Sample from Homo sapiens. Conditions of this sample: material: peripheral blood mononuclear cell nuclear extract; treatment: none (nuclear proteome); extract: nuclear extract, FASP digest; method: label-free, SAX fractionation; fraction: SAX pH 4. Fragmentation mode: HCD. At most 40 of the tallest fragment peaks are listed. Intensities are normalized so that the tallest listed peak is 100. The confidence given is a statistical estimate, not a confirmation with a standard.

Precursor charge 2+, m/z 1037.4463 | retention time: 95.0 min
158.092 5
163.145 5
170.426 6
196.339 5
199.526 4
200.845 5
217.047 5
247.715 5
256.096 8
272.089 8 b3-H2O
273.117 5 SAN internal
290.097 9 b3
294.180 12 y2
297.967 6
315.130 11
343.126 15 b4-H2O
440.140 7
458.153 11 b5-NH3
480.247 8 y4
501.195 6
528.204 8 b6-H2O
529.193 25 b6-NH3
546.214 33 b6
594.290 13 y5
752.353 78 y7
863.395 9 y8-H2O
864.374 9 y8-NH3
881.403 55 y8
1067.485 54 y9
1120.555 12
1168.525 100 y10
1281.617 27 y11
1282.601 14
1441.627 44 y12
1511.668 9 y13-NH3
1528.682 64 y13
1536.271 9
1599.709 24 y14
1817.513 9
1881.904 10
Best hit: SDSANASC(cam)ITWEGTNGEFK 99%
Modifications: carbamidomethylation on C8; Calculated monoisotopic mass: 2072.8745 Da; Intensity explained: 82%; Species: Homo sapiens